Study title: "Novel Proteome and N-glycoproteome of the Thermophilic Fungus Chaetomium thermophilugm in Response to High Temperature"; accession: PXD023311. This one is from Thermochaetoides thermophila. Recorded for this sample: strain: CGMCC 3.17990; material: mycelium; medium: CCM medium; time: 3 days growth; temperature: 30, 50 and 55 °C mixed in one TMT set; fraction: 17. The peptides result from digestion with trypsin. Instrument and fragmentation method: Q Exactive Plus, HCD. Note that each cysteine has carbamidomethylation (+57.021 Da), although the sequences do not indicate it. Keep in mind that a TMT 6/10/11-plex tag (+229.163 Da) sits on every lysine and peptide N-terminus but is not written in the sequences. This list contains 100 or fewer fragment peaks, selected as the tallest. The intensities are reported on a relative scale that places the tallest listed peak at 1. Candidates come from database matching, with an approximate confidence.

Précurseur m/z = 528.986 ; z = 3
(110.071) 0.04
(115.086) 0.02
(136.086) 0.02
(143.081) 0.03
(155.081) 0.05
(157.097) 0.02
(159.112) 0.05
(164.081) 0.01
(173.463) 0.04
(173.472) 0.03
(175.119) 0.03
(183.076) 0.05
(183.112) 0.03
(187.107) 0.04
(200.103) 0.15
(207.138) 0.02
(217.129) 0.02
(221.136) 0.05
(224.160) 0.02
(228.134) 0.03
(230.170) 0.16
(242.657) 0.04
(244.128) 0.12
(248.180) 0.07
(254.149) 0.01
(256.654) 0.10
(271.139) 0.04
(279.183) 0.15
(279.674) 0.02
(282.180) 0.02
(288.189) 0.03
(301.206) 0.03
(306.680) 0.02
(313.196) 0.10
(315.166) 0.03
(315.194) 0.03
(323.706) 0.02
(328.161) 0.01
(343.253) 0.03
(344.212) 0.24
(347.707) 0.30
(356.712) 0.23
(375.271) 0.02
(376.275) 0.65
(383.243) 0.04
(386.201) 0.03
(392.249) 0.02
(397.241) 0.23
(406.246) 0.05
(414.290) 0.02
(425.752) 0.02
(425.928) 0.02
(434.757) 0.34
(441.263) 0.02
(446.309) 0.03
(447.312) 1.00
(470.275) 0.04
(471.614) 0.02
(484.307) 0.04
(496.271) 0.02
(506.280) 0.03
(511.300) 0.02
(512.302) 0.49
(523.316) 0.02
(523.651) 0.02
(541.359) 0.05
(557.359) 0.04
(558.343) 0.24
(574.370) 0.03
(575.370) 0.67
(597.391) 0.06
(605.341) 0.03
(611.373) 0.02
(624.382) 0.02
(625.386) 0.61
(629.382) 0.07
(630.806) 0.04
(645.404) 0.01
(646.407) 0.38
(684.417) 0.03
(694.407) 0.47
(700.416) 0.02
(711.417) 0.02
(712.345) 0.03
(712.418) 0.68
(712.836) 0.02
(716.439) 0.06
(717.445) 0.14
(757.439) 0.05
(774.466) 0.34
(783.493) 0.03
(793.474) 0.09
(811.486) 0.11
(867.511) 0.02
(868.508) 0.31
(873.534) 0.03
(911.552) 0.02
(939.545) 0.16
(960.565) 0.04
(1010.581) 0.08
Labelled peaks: y1 +K at 376.275; y2 +A at 447.312; y2^2+ at 224.160; y3 +Q at 575.370; y3^2+ at 288.189; y4 +A at 646.407; y4^2+ at 323.706; y5 +A at 717.445; y6 +G at 774.466; y7 +V at 873.534; y8 +S at 960.565; b1 +N at 344.212; b2 +P at 441.263; b3 +A at 512.302; b4 +I at 625.386; b5 +S at 712.418; b6 +V at 811.486; b7 +G at 868.508; b8 +A at 939.545; b9 +A at 1010.581; y3-H2O at 557.359; y3-NH3 at 558.343; y3-NH3^2+ at 279.674; y4-NH3 at 629.382; y4-NH3^2+ at 315.194; y5-NH3 at 700.416; y6-NH3 at 757.439; b5-H2O at 694.407; b6-H2O at 793.474; a3 at 484.307; a4 at 597.391; a6 at 783.493; a8 at 911.552; internal AA-CO at 115.086; internal AA at 143.081; internal VG at 157.097; internal SV-CO at 159.112; internal SV at 187.107; internal AQ at 200.103; internal VGA at 228.134; internal SVG at 244.128; internal AAQ at 271.139; internal PAI at 282.180; internal SVGA at 315.166; internal GAAQ at 328.161; intact tag at 230.170
Ranking:
1. NPAISVGAAQAK (prob. 99%)
Molecular formula: C64[13C]8H123N17[15N]2O20; Theoretical neutral mass: 1583.9401 Da; Backbone bonds with an ion: 11 of 11; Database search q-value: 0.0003; Protein's organism: Chaetomium thermophilum; Residues whose order the peaks leave open: none